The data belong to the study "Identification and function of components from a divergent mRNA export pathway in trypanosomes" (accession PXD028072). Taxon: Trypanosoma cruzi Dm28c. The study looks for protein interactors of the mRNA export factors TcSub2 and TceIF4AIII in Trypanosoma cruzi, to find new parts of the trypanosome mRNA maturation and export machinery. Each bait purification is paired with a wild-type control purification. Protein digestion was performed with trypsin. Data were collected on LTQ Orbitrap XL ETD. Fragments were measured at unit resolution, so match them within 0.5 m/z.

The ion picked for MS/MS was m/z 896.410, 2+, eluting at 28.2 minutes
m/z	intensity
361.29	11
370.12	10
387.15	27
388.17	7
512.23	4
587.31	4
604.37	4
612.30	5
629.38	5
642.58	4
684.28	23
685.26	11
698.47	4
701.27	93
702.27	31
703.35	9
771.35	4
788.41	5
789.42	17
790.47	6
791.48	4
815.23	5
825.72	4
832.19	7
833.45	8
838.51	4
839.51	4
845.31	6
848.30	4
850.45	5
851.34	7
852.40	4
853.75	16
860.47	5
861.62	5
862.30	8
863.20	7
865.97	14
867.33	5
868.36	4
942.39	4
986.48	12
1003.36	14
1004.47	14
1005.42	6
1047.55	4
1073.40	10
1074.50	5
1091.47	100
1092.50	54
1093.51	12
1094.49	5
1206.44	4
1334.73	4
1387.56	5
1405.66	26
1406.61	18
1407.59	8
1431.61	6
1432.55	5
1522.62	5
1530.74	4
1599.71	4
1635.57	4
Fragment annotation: 361.29 = y3 +VSR | 789.42 = y7 | 1004.47 = y9 +TN | 1091.47 = y10 +S | 1206.44 = y11 +D | 1334.73 = y13 +AG | 1405.66 = y14 +A | 1635.57 = y16 +DD | 387.15 = b3 +RDD | 701.27 = b7 | 788.41 = b8 +S | 1003.36 = b10 +TN | 1431.61 = b14 | 1530.74 = b15 +V | 986.48 = y9-H2O | 1387.56 = y14-H2O | 370.12 = b3-NH3 | 512.23 = b5-NH3 | 684.28 = b7-NH3 | 1599.71 = b16-H2O | 388.17 = b3 13C | 685.26 = b7-NH3 13C | 702.27 = b7 13C | 790.47 = y7 13C | 1005.42 = y9 13C | 1092.50 = y10 13C | 1406.61 = y14 13C | 1432.55 = b14 13C
Peptide call: RDDAAGDSTNPTTEVSR
Reliability: confident
Chemical formula: C69H114N24O32
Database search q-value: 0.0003
Measured neutral mass: 1790.805 Da